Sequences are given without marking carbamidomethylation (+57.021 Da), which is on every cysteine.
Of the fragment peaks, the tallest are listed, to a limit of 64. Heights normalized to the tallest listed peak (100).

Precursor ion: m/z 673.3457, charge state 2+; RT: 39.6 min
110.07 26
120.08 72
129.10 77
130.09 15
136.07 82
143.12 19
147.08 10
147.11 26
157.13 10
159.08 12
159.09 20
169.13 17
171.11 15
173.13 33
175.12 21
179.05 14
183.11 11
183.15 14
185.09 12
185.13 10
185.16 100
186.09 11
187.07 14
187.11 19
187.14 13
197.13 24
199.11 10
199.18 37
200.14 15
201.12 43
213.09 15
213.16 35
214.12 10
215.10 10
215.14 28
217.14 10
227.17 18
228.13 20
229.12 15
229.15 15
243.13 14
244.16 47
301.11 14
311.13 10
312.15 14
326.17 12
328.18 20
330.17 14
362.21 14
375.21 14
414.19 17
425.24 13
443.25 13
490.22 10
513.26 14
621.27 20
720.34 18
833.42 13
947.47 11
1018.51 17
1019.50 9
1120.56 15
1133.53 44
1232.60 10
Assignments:
185.16,a2
129.10,y1-H2O
244.16,y2
1133.53,y10
213.16,b2
147.11,y1
328.18,b3
621.27,y5
720.34,y6
414.19,internal DANL
1018.51,y9
130.09,y1-NH3
513.26,b5
301.11,internal DAN
375.21,y3
833.42,y7
947.47,y8
1232.60,y11
Peptide: IVDANLVMDMPK
ID confidence: 0.99
Could also be: none
Mods: none
Theoretical neutral mass: 1344.6781 Da
Explained intensity: 37%
Cleavages seen: 10 of 11
Peptide ends: one end was not made by the enzyme
Order not shown by the fragments: M8-D9

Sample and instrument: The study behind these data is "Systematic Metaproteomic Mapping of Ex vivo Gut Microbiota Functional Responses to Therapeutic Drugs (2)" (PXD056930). Sample details: organism: human gut metagenome; material: feces (ex vivo cultured gut microbiota). Protease used: trypsin. Setup: Orbitrap Exploris 480, HCD.